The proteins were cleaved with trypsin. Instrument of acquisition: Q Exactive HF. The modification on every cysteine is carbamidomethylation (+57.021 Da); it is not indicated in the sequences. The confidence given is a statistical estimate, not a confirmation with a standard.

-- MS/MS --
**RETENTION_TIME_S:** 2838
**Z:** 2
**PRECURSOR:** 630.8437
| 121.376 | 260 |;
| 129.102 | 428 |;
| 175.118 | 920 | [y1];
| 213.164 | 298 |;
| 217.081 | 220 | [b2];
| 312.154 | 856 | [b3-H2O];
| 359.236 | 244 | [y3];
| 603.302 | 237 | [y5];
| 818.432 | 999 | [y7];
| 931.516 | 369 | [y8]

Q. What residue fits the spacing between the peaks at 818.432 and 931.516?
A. The observed gap, 113.084, agrees with the residue mass of leucine or isoleucine (L/I), 113.084.

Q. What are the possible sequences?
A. DTILSKEDALR - 99%

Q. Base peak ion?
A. The annotation at m/z 818.432 is y7, which stands for the last 7 residues (SKEDALR), charge 1+.

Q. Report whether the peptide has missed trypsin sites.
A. 1, after K6.

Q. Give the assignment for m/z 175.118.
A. m/z 175.118 is identified as y1, representing the last residue (R), charge 1+.

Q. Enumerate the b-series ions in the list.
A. b2.